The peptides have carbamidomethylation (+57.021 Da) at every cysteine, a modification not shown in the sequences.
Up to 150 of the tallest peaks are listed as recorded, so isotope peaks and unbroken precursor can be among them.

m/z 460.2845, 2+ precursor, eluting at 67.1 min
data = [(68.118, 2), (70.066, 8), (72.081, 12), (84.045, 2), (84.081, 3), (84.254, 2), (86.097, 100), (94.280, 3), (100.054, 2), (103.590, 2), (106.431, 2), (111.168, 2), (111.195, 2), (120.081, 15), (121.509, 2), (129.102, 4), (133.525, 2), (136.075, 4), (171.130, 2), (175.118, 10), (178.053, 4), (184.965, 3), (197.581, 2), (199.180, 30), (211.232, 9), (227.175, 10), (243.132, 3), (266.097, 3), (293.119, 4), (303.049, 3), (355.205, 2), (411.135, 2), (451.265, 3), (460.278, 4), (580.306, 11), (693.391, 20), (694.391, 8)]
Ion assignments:
m/z 175.118: y1+ +R
m/z 451.265: y3+ +YL
m/z 580.306: y4+ +E
m/z 693.391: y5+ +I
m/z 227.175: b2+ +LL
m/z 199.180: a2+
m/z 243.132: IE internal
m/z 84.045: Imm-E-H2O
m/z 86.097: Imm-L/I
m/z 136.075: Imm-Y
m/z 694.391: y5+ 13C
Best match: LLIEYLR, 0.90
PTMs: none
Theoretical neutral mass: 918.5539 Da
Explained intensity: 67%
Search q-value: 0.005
Order taken from the database: Y5-L6

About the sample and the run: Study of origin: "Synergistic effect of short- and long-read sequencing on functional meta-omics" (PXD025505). Protease for the digest: trypsin. The peptides were measured on Q Exactive HF.